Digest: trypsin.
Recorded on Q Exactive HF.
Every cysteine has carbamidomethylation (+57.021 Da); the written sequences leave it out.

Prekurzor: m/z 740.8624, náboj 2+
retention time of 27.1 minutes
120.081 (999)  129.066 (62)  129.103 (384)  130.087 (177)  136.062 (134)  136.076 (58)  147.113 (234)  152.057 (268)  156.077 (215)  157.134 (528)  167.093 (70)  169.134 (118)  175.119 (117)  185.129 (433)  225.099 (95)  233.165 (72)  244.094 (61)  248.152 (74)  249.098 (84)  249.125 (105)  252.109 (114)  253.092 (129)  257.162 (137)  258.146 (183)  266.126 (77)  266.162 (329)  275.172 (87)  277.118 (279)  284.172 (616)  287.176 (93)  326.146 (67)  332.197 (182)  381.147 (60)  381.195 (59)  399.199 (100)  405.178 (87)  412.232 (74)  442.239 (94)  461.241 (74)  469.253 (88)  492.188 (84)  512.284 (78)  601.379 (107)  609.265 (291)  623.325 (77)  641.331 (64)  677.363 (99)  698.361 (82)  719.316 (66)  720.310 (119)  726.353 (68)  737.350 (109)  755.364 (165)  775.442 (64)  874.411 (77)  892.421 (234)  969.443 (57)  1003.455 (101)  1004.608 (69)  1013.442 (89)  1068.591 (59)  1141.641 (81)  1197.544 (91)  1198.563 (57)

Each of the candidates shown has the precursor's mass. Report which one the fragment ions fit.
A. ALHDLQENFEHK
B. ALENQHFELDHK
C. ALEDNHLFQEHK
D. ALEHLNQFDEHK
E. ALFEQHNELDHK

Option E.

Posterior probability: 0.99
Labelled peaks:
y1	147.113
y2	284.172
y3	399.199
y4	512.284
y5	641.331
y6	755.364
y7	892.421
b2	185.129
b3	332.197
b4	461.241
b6	726.353
b8	969.443
b10	1197.544
y1-H2O	129.103
y1-NH3	130.087
y2-H2O	266.162
y3-H2O	381.195
y5-H2O	623.325
y6-H2O	737.350
y7-H2O	874.411
y8-NH3	1003.455
a2	157.134
a6	698.361
DH-CO internal	225.099
NE internal	244.094
FE-CO internal	249.125
HN internal	252.109
DH internal	253.092
QH internal	266.126
FE internal	277.118
FEQ internal	405.178
immonium F	120.081